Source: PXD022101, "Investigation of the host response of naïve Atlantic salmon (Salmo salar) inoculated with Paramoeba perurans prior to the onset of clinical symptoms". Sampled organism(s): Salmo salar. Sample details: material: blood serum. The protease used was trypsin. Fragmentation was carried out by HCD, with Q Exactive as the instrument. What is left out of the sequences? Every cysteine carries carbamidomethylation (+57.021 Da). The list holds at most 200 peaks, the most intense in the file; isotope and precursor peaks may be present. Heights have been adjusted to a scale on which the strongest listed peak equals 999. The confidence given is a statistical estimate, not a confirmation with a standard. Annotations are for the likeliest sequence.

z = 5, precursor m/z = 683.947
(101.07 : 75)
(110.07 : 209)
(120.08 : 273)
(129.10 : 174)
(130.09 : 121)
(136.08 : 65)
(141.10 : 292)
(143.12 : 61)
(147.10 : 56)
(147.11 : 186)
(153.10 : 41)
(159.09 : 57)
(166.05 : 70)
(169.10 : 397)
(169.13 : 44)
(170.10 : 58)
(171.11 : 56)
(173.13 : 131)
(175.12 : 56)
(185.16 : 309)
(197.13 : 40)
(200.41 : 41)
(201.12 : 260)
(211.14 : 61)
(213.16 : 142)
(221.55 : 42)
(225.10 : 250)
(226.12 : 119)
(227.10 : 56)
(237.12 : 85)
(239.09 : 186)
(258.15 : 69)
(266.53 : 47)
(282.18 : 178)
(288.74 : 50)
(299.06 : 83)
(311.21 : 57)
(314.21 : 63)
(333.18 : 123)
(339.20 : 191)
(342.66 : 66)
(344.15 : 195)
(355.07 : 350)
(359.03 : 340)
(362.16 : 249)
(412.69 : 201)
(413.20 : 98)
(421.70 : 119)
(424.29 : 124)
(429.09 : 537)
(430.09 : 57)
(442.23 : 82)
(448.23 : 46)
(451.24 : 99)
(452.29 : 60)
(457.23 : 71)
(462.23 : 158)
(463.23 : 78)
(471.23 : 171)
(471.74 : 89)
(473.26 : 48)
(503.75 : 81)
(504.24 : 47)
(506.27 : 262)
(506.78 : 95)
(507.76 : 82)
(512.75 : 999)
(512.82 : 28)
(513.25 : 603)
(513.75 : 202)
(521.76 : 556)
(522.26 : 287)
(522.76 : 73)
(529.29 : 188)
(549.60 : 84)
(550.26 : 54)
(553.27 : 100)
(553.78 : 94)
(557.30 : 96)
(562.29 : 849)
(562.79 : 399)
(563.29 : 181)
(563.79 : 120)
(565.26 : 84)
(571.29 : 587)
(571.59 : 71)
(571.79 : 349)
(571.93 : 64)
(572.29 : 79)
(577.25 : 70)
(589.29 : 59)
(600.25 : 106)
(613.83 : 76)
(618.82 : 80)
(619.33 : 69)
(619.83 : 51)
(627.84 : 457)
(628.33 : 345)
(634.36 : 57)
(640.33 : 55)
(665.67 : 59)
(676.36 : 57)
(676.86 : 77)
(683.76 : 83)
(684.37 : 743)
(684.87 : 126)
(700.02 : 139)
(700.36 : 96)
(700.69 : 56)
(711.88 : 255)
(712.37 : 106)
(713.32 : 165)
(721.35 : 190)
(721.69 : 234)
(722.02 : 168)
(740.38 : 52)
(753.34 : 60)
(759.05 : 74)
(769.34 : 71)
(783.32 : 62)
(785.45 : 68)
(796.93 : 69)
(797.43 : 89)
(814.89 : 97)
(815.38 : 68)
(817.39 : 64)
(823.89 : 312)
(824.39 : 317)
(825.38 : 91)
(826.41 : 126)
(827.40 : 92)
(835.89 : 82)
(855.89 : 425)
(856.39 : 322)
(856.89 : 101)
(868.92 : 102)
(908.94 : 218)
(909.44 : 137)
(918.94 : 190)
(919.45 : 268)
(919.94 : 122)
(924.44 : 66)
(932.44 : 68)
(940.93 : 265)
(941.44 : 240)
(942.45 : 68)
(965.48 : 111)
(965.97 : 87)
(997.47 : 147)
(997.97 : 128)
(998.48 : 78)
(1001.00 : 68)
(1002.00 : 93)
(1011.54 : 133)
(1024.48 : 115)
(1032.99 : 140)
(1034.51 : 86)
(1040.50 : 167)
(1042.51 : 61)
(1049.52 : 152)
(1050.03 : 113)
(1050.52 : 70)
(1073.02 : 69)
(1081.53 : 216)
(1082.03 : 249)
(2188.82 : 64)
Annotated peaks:
y1 +K 147.11
y3 +GE 333.18
y5 +PV 529.29
y15^2 855.89
y20^2 1081.53
b2 +SH 225.10
b3 +H 362.16
b6^2 +PPQ 342.66
b8^2 +GT 421.70
b9^2 +V 471.23
b10 +T 1042.51
b10^2 521.76
b11^2 +V 571.29
b12^2 +L 627.84
b13^2 +P 676.36
b13^3 451.24
b14^2 +A 711.88
b16^2 +LG 796.93
y1-H2O 129.10
y1-NH3 130.09
y2-H2O 258.15
y6-NH3 640.33
y15-CH4SO^2 823.89
y20-NH3^2 1073.02
b3-H2O 344.15
b8-H2O^2 412.69
b9-H2O^2 462.23
b10-H2O^2 512.75
b11-H2O^2 562.29
b12-H2O^2 618.82
int. PA-CO 141.10
int. LG-CO 143.12
int. PA 169.10
int. PV-CO 169.13
int. LG 171.11
int. TV-CO 173.13
int. VL-CO 185.16
int. PV 197.13
int. TV 201.12
int. LP 211.14
int. VL 213.16
int. PQ 226.12
int. LPA 282.18
int. TVL 314.21
int. PALG 339.20
int. PALGL 452.29
imm(Q) 101.07
imm(H) 110.07
imm(F) 120.08
int. PA iso1 170.10
b8-H2O^2 iso1 413.20
b9^2 iso1 471.74
b10-H2O^2 iso1 513.25
b10-H2O^2 iso2 513.75
b10^2 iso1 522.26
b10^2 iso2 522.76
b11-H2O^2 iso1 562.79
b11-H2O^2 iso2 563.29
b11-H2O^2 iso3 563.79
b11^2 iso1 571.79
b11^2 iso2 572.29
b12-H2O^2 iso1 619.33
b12^2 iso1 628.33
b13^2 iso1 676.86
b16^2 iso1 797.43
y15-CH4SO^2 iso1 824.39
y15^2 iso1 856.39
y15^2 iso2 856.89
y20^2 iso1 1082.03
Candidate peptides:
1) SHHPPQGTVTVLPALGLPM(ox)TLPSFPEQPVGEK plus a calcium ion in place of two protons (+37.947 Da), site not determined, likely, 70%
2) SHHPPQGTVTVLPALGLPMTLPSFP(ox)EQPVGEK plus a calcium ion in place of two protons (+37.947 Da), site not determined, unlikely, 5%
3) SHHPPQGTVTVLPALGLPMTLP(ox)SFPEQPVGEK with a calcium ion in place of two protons (+37.947 Da); the site is not settled, unlikely, 5%
4) SHHPPQGTVTVLPALGLP(ox)MTLPSFPEQPVGEK with a calcium ion in place of two protons (+37.947 Da) (unlocalised), unlikely, 5%
Too few site-determining ions to place the modification firmly.
Protein match: Fetuin B (fetub, A0A1S3KK24); Position in protein: 428-459; Organism: Salmo salar; Neutral mass: 3414.699 Da